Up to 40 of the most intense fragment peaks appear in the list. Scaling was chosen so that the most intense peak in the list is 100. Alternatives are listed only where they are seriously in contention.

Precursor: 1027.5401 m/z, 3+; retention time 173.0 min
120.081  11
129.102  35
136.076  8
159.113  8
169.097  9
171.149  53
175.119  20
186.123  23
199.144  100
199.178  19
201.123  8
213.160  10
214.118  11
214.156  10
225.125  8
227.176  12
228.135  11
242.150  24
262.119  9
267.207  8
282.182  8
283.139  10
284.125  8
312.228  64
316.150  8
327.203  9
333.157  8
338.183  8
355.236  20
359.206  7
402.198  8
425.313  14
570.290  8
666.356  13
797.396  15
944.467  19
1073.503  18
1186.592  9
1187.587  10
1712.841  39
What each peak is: 175.119 (y1 +R), 338.183 (y2 +Y), 666.356 (y5 +TNL), 797.396 (y6 +M), 944.467 (y7 +F), 1073.503 (y8 +E), 1186.592 (y9 +L), 1712.841 (y14), 199.144 (b2 +VV), 312.228 (b3 +L), 425.313 (b4 +I), 171.149 (a2), 186.123 (int(GK)), 199.178 (int(LI-CO)), 201.123 (int(VT)), 213.160 (int(VL)), 214.156 (int(IQ-CO)), 227.176 (int(LI)), 228.135 (int(NL)), 242.150 (int(IQ)), 316.150 (int(LDS)), 327.203 (int(KPT)), 355.236 (int(LIQ)), 402.198 (int(TDGK)), 120.081 (F immonium), 136.076 (Y immonium), 1187.587 (y9 iso1)
Likeliest peptide: VVLIQLDSVTDGKPTAEQLEFMTNLYR
Match probability: 0.90
Also possible: -
Mods: none
Formula: C137H222N34O44S
Monoisotopic mass: 3079.5900 Da
Error: +2.8 ppm
Share of listed intensity explained: 80%
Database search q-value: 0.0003
Protein match: Periplasmic chaperone PpiD (ppiD, B4EU57)
Protein's organism: Proteus mirabilis
Stretches of unproven order: Q5-K13, P14-Q18, T23-L25

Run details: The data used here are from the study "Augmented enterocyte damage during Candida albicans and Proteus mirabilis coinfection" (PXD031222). Species in the dataset: Candida albicans and Proteus mirabilis HI4320. Sample conditions: strain: HI4320; medium: KBM cell culture medium; treatment: none (unconditioned medium); time: 5 h. Proteins were subjected to digestion with trypsin. The instrument was Q Exactive HF.